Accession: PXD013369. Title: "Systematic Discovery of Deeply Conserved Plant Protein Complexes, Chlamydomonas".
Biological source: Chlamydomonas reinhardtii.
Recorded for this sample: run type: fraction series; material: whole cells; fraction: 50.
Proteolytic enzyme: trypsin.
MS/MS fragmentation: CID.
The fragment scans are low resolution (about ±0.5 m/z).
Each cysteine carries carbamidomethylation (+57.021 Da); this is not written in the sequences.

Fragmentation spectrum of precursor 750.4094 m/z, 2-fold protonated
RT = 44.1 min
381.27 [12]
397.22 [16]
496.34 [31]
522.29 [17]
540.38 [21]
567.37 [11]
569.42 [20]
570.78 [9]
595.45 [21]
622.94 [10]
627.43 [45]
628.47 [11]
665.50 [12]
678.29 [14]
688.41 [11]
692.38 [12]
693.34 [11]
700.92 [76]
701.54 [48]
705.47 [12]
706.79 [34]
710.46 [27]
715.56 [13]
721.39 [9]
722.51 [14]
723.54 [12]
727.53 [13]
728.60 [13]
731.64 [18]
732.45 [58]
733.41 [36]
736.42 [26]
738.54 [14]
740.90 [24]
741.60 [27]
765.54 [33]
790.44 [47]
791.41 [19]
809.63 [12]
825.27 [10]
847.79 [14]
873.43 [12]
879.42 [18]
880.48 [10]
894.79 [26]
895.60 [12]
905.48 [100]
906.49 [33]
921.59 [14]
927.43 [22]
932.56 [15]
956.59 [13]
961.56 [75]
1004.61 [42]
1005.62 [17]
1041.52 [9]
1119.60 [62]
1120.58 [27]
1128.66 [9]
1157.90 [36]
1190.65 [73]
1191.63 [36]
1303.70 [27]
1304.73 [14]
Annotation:
- y7, 627.43
- y8, 790.44
- y9, 905.48
- y10, 1004.61
- y11, 1119.60
- y12, 1190.65
- y13, 1303.70
- y14(2+), 700.92
- b4, 381.27
- b5, 496.34
- b6, 595.45
- b7, 710.46
- b8, 873.43
- b10, 1041.52
- b7-H2O, 692.38
- a6, 567.37
- parent-H2O(2+), 741.60
- y7 iso1, 628.47
- y8 iso1, 791.41
- y9 iso1, 906.49
- y10 iso1, 1005.62
- y11 iso1, 1120.58
- y12 iso1, 1191.63
- y13 iso1, 1304.73
Possible peptides: {"VPIADVDYPAVAAAK": 0.99}
Mods: none; Formula: C69H110N16O21; Precursor error: +0.7 ppm; Explained intensity: 50%; Bond coverage: 9 of 14; Neutral mass: 1498.804 Da